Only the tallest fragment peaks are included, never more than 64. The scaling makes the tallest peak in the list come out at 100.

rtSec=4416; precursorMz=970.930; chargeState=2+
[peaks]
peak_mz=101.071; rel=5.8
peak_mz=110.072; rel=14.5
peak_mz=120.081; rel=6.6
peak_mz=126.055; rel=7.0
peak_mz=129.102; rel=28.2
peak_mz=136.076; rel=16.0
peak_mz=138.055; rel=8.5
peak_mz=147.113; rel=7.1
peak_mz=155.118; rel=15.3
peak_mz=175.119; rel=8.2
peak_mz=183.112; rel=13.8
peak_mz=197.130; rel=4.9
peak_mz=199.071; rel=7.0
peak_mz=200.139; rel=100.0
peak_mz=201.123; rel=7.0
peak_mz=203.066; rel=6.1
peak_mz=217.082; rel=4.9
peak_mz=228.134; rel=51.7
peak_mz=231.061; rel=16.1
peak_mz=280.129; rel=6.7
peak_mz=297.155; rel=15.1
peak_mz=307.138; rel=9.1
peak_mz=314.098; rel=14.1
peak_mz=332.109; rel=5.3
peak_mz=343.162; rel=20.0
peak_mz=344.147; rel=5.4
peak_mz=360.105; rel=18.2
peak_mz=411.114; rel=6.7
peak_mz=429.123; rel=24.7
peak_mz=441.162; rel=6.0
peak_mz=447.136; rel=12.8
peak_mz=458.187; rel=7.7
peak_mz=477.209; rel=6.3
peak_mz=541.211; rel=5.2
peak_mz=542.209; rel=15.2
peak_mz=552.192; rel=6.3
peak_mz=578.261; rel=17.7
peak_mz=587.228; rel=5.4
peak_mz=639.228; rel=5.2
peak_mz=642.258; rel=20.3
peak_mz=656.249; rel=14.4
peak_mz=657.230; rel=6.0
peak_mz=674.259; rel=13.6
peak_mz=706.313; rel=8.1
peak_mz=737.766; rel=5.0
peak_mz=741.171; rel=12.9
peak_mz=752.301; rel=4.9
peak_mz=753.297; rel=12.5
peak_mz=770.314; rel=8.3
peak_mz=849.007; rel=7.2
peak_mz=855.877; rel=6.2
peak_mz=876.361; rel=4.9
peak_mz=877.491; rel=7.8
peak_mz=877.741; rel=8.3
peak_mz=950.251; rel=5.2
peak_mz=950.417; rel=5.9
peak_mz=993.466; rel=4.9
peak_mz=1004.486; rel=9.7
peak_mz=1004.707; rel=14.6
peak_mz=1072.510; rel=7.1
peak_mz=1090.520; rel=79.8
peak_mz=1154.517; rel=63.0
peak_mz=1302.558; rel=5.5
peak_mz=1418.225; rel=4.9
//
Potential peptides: {"NIDDESLPSSIQTM(+15.99)SC(+57.02)K": 0.99}
Calculated mass: 1939.8503 Da | Explained intensity: 70% | Bonds covered: 11 of 16 | Protein's organism: Homo sapiens | Residues the ladder does not order: N1-I2, P8-I11, M14-S15
Interpreted peaks: [(101.071, "imm Q"), (129.102, "y1-H2O"), (147.113, "y1"), (183.112, "int(SL-H2O)"), (199.071, "int(ES-H2O)"), (200.139, "a2"), (201.123, "int(SL)"), (203.066, "int(DD-CO)"), (217.082, "int(ES)"), (228.134, "b2"), (231.061, "int(DD)"), (307.138, "y2"), (314.098, "int(DES-H2O)"), (332.109, "int(DES)"), (343.162, "b3"), (344.147, "int(IDD)"), (360.105, "int(DDE)"), (441.162, "b4-NH3"), (447.136, "int(DDES)"), (458.187, "b4"), (477.209, "y8-NH3++"), (541.211, "y4"), (578.261, "y5-CH4SO"), (587.228, "b5"), (642.258, "y5"), (656.249, "b6-H2O"), (657.230, "b6-NH3"), (674.259, "b6"), (706.313, "y6-CH4SO"), (752.301, "y6-H2O"), (753.297, "y6-NH3"), (770.314, "y6"), (993.466, "y9-CH4SO"), (1090.520, "y10-CH4SO"), (1154.517, "y10")]

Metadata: Organism(s): Homo sapiens. Recorded for this sample: material: peripheral blood mononuclear cells; treatment: inflammatory stimulation; extract: nuclear proteins; method: Q Exactive LC-MS/MS. The peptides come from proteins digested with trypsin. Ions fragmented via HCD.